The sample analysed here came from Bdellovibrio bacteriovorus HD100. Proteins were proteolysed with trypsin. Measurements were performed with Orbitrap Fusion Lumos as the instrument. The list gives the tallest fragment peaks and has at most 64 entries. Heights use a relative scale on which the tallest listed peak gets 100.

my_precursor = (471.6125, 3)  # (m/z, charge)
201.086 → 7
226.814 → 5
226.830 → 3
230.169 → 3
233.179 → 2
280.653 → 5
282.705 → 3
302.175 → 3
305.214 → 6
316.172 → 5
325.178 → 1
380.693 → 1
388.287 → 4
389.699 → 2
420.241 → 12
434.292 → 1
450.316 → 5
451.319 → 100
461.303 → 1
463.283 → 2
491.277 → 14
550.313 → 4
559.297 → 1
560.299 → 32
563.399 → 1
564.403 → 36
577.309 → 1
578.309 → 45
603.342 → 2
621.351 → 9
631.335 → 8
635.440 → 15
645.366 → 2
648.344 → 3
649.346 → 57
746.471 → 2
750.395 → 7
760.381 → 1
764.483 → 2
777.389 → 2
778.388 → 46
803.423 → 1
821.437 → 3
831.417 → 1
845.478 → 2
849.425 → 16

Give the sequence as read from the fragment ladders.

With a charge of 3+, the precursor at m/z 471.6125 amounts to 1411.816 Da as a neutral molecule.

y series, read from the C-terminus, starting from water plus a proton (19.018):
y1 451.319: +432.301 = K(+304.21)
y2 564.403: +113.084 = L/I
y3 635.440: +71.037 = A
y4 764.483: +129.043 = E
MH+ exceeds the last y ion by 648.34, corresponding to an unread stretch

b-ion ladder, read starting at the N-terminus, from a single proton (1.007):
b1 420.241: +419.234 = D with the terminal +304.21
b2 491.277: +71.036 = A
b3 578.309: +87.032 = S
b4 649.346: +71.037 = A
b5 778.388: +129.042 = E
b6 849.425: +71.037 = A
Delta (MH+ - H2O - last b): 545.39 = a gap (could be K(+304.21) + L/I, in either order)

We match the spectrum to [TMTpro]-DASAEALK[TMTpro], calculated mass 1411.817 Da. Telling L from I takes more than these masses.

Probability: 0.99
Annotation: 451.319 = y1, 564.403 = y2, 282.705 = y2++, 635.440 = y3, 764.483 = y4, 420.241 = b1, 491.277 = b2, 578.309 = b3, 649.346 = b4, 778.388 = b5, 849.425 = b6, 434.292 = y1-NH3, 746.471 = y4-H2O, 560.299 = b3-H2O, 631.335 = b4-H2O, 760.381 = b5-H2O, 831.417 = b6-H2O, 463.283 = a2, 550.313 = a3, 621.351 = a4, 750.395 = a5, 821.437 = a6, 201.086 = internal AE, 305.214 = cleaved tag